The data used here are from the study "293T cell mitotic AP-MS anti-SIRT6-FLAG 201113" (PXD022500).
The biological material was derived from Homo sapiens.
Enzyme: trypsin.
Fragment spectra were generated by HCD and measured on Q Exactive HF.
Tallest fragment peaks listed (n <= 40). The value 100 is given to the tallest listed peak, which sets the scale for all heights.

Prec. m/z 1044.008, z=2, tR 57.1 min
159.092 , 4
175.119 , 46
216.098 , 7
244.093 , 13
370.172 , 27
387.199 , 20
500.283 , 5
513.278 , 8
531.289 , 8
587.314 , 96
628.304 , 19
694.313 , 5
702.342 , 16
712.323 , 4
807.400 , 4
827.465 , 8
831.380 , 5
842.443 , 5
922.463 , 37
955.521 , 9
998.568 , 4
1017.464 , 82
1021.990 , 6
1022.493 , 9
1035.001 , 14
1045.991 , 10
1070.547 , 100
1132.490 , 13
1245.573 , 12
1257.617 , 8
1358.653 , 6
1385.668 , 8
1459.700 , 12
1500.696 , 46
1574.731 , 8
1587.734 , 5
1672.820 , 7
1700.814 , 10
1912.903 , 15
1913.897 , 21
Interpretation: (cam)-GELRDTILDWEDSLPDR (favoured)
Precursor neutral mass: 2086.001 Da
Fragment matches: imm W (159.092), y1 (175.119), a2 (216.098), b2 (244.093), y3-NH3 (370.172), y3 (387.199), y4 (500.283), b4 (513.278), y5 (587.314), b5 (628.304), y6 (702.342), b6-NH3 (712.323), y7 (831.380), b7 (842.443), y15 2+ (922.463), b8 (955.521), y8 (1017.464), precursor-H2O 2+ (1035.001), b9 (1070.547), y9 (1132.490), y10 (1245.573), y11 (1358.653), b11 (1385.668), y12 (1459.700), b12 (1500.696), y13 (1574.731), b13 (1587.734), a14 (1672.820), b14 (1700.814), b16 (1912.903), b16 13C (1913.897)